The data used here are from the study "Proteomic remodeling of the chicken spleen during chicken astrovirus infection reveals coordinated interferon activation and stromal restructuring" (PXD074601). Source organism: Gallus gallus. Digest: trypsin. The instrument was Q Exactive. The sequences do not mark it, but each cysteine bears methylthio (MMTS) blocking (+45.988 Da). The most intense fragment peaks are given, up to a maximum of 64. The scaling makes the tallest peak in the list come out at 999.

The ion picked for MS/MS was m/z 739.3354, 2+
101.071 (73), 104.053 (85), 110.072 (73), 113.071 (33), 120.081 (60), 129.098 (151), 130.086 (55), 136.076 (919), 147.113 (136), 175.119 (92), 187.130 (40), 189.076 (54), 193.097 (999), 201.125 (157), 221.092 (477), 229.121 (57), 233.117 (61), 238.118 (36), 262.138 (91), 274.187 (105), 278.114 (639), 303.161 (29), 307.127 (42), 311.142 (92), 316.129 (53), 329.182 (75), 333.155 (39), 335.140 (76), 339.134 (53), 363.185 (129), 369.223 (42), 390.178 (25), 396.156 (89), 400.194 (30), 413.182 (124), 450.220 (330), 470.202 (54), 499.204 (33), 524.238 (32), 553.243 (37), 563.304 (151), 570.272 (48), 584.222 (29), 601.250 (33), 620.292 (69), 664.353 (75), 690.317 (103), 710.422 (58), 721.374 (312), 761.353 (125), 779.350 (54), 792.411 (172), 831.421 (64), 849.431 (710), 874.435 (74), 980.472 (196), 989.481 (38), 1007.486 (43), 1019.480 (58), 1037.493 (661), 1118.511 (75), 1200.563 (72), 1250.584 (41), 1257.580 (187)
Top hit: GYGYGMGAGTLSTDK - very strong, 99%
Monoisotopic mass: 1476.6555 Da
Mass error: +0.5 ppm
Source protein: Cysteine and glycine-rich protein 1 (CSRP1, P67966)
Measured neutral mass: 1476.656 Da
Residues the ladder does not order: G1-Y2
Fragment ions:
147.11 y1
262.14 y2
363.19 y3
450.22 y4
563.30 y5
664.35 y6
721.37 y7
792.41 y8
849.43 y9
980.47 y10
1037.49 y11
1200.56 y12
1257.58 y13
221.09 b2
278.11 b3
130.09 y1-NH3
831.42 y9-H2O
1019.48 y11-H2O
620.29 y13-H2O²⁺
193.10 a2
201.13 int. LS
104.05 Imm-M
136.08 Imm-Y
Likely also present: DLQDELAGNSEQR/2 at m/z 737.84, with y1 175.12, b2 229.12, b5 601.25, y6 690.32, y7 761.35, y8 874.44, y10 1118.51